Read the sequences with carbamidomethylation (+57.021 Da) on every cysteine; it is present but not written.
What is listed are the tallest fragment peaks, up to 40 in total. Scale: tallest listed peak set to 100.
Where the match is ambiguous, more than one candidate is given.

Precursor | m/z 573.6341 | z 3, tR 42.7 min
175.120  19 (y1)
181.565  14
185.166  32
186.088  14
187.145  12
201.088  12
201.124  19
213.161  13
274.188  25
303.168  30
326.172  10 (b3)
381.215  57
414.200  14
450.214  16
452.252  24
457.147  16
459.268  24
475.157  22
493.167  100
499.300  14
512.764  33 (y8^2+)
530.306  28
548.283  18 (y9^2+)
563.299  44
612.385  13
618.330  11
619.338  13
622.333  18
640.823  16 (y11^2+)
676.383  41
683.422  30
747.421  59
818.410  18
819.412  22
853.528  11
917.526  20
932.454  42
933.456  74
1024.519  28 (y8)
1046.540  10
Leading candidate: (-17.03)-QITIGQAPTEK(+42.01)NHTR - 90%
Modified residues: cyclisation to pyroglutamate on the N-terminus and acetylation on K11 | Chemical formula: C73H119N23O25 | Error: +3.3 ppm | Share of listed intensity explained: 12% | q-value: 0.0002 | From protein: C-1-tetrahydrofolate synthase, cytoplasmic (ADE3, P07245) | Protein's organism: Saccharomyces cerevisiae

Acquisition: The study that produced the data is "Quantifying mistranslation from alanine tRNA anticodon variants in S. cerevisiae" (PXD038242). Taxonomy: Saccharomyces cerevisiae. The study measures how much alanine is wrongly incorporated into yeast proteins when cells express one of 57 alanine tRNAs with altered anticodons. Each strain carries a single-copy plasmid with one tRNA variant under doxycycline induction, and the proteome is analysed by LC-MS/MS to detect substitutions of the codon-specified amino acid by alanine. Conditions of this sample: material: cells; medium: medium lacking leucine and uracil. Proteolytic enzyme: trypsin. Peptides were fragmented with HCD and the spectra were recorded on Orbitrap Eclipse.